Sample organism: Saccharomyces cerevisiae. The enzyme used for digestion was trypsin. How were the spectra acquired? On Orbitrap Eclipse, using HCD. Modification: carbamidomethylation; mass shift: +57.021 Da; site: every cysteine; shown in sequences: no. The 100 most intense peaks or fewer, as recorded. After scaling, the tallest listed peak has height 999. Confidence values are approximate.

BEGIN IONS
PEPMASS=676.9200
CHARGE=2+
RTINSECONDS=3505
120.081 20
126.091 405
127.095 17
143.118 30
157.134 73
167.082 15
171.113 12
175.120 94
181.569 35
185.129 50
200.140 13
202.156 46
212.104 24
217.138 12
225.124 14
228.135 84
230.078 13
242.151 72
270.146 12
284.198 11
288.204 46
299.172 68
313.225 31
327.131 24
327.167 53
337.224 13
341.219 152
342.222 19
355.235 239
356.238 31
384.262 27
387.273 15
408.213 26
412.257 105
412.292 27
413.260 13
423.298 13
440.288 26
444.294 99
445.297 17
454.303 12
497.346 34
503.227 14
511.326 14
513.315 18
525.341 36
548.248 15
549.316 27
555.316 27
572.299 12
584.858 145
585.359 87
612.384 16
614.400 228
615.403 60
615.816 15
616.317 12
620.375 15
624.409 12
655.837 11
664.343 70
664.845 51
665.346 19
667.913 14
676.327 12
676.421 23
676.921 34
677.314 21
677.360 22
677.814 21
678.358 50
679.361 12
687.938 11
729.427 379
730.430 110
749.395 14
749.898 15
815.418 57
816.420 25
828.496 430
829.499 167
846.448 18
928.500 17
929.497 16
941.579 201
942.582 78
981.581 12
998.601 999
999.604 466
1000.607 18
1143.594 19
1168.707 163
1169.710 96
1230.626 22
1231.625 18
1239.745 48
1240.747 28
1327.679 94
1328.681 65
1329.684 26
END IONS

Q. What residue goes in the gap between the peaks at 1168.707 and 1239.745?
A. The residue mass of alanine (A) is 71.037, which matches the gap of 71.038.

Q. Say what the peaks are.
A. Imm-K(ac)-NH3 126.091, Imm-K(ac)-NH3 13C 127.095, Imm-K(ac) 143.118, a2 157.134, int(GL) 171.113, y1 175.120, b2 185.129, int(K[Acetyl]G-CO) 200.140, int(K[Acetyl]G) 228.135, int(AK[Acetyl]) 242.151, y2 288.204, int(AK[Acetyl]G) 299.172, b3-H2O 337.224, int(K[Acetyl]GL) 341.219, int(K[Acetyl]GL) 13C 342.222, b3 355.235, b3 13C 356.238, a4 384.262, y3 387.273, b4 412.257, b4 13C 413.260, int(K[Acetyl]GLV) 440.288, y4 444.294, y4 13C 445.297, a5 497.346, b5 525.341, y10²⁺ 584.858, y10²⁺ 13C 585.359, y5 614.400, y5 13C 615.403, y11²⁺ 620.375, b6 624.409, p-H2O²⁺ 667.913, p²⁺ 676.921, y6 729.427, y6 13C 730.430, y7 828.496, y7 13C 829.499, y8 941.579, y8 13C 942.582, y9-NH3 981.581, y9 998.601, y9 13C 999.604, y9 13C2 1000.607, y10 1168.707, y10 13C 1169.710, y11 1239.745, y11 13C 1240.747

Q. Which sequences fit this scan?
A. LAK[Acetyl]GLVDK[Acetyl]GVLR
ID confidence: 90%

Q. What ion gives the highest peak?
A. Peak m/z 998.601 -> y9: the last 9 residues (GLVDKGVLR), charge 1+.

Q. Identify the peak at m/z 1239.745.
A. The m/z 1239.745 peak is y11, meaning the last 11 residues (AKGLVDKGVLR), charge 1+.

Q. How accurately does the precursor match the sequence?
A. Expected m/z 676.9166; deviation +5.0 ppm.

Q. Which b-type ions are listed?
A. b2, b3, b4, b5 and b6.